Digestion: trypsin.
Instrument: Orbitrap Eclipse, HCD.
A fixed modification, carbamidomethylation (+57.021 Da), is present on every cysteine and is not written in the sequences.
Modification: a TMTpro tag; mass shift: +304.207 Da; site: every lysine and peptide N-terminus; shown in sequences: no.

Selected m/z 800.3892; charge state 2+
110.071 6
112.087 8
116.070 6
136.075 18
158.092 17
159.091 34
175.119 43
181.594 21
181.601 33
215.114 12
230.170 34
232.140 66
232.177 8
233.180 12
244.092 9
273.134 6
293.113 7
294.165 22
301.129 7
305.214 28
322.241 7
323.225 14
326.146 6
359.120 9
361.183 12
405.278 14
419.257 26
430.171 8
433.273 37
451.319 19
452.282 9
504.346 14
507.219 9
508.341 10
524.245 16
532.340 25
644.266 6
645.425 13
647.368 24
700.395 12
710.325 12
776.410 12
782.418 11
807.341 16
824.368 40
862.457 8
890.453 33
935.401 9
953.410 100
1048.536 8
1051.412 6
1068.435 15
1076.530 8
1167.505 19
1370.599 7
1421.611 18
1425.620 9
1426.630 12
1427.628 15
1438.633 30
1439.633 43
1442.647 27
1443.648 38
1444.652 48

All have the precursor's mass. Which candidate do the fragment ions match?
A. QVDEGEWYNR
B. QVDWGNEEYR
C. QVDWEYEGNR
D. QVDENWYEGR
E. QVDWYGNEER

Option D, QVDENWYEGR. Matched ions (b and y): 9 for A, 8 for B, 7 for C, 15 for D and 7 for E.

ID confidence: near certain
Peak labels:
112.087: Imm-R-17
136.075: Imm-Y
158.092: y1-17
159.091: Imm-W
175.119: y1
215.114: y2-17
232.140: y2
244.092: int EN
273.134: int NW-28
293.113: int YE
301.129: int NW
305.214: intact tag
359.120: int DEN
361.183: y3
405.278: a1
430.171: int ENW
433.273: b1
504.346: a2
507.219: y4-17
524.245: y4
532.340: b2
647.368: b3
710.325: y5
776.410: b4
807.341: y6-17
824.368: y6
862.457: a5
890.453: b5
935.401: y7-18
953.410: y7
1048.536: a6
1051.412: y8-17
1068.435: y8
1076.530: b6
1167.505: y9